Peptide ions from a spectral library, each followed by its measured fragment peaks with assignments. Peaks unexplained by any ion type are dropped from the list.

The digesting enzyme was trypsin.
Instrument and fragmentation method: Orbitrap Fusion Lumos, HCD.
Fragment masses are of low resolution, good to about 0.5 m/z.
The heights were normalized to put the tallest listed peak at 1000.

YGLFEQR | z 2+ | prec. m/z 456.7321
175.11 78 y1
193.14 97 a2
221.12 271 b2
285.19 64 y2-H2O
303.21 240 y2
334.21 62 b3
432.29 268 y3
433.41 74 y3 M+1
579.36 809 y4
580.36 248 y4 M+1
692.42 379 y5
693.43 159 y5 M+1
749.45 1000 y6
750.40 491 y6 M+1
Est. probability: 99%

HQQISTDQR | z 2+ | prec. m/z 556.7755
175.12 59 y1
248.17 60 b2-H2O
249.14 219 b2-NH3
266.15 472 b2
286.18 77 y2-NH3
303.25 1000 y2
376.19 124 b3-H2O
394.26 88 b3
488.41 60 y8²⁺
507.31 143 b4
519.32 70 y4
606.34 359 y5
607.29 84 y5 M+1
719.41 296 y6
720.38 113 y6 M+1
792.44 49 b7-H2O
793.43 57 b7-NH3
810.41 426 b7
811.44 178 b7 M+1
829.53 122 y7-H2O
830.47 134 y7-NH3
831.46 57 y7-NH3 M+1
847.47 885 y7
848.45 398 y7 M+1
957.49 56 y8-H2O
958.51 147 y8-NH3
959.51 65 y8-NH3 M+1
975.55 572 y8
976.51 343 y8 M+1
Est. probability: 99%